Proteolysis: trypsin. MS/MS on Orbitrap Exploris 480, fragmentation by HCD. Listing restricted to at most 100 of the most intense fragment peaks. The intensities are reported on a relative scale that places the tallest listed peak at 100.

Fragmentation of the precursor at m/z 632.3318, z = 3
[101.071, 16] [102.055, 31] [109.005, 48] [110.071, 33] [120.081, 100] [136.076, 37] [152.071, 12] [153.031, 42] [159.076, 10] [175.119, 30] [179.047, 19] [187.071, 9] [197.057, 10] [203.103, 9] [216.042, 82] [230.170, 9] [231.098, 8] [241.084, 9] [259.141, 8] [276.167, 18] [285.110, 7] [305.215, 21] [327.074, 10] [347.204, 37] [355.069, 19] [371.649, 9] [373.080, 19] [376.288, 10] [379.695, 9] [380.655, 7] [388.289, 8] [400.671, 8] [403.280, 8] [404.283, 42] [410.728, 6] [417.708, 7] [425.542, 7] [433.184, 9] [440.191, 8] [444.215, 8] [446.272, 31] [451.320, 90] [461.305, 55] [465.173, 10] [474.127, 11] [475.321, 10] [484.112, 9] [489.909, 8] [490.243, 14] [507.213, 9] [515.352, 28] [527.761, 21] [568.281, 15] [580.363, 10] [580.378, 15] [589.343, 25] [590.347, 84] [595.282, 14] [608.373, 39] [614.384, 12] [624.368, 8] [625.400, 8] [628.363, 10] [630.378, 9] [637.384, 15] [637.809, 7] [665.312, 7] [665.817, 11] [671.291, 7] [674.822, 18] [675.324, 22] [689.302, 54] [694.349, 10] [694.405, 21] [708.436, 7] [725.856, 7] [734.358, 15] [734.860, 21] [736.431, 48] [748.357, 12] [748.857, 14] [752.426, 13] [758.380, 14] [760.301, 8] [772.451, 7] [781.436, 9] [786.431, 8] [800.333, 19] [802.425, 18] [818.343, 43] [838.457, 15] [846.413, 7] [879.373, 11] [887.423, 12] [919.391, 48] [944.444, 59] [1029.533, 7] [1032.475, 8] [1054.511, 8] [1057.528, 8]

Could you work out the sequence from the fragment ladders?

A precursor at m/z 632.3318 with charge 3+ means a neutral mass of 1893.974 Da.

Series: y; read from: C-terminus; start: water plus a proton (19.018):
y1 451.320: +432.302 = K(+304.21)
y2 580.363: +129.043 = E
y3 637.384: +57.021 = G
y4 694.405: +57.021 = G
y5 781.436: +87.031 = S
y6 838.457: +57.021 = G
From the last y ion to the intact peptide (MH+): 1056.52 = residues not identified by this step

b ions, from the N-terminus, starting at a proton (1.007):
b2 515.352: +514.345 = maybe L/I + P, after taking off the terminal +304.21; order not shown
b3 758.380: +243.028 = Y(+79.97)
b4 887.423: +129.043 = E
b5 944.444: +57.021 = G
b6 1057.528: +113.084 = L/I

Combined: (514.345 Da)Y(ph)EGLGSGGEK(tmtpro). These steps give only the mass of each gap. Mass does not tell L from I, so L stands for either.

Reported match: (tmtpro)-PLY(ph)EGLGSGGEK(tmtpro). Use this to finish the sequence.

Gap 514.345 -> (tmtpro)-PL (514.344)
Its calculated mass is 1893.973 Da, and the precursor gives 1893.974.

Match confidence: 99%
Labelled peaks: 102.055 (Imm-E), 136.076 (Imm-Y), 216.042 (Imm-Y(ph)), 305.215 (cleaved tag), 410.728 (y6-H2O 2+), 451.320 (y1), 515.352 (b2), 580.363 (y2), 637.384 (y3), 694.405 (y4), 758.380 (b3), 781.436 (y5), 838.457 (y6), 887.423 (b4), 944.444 (b5), 1029.533 (a6), 1057.528 (b6)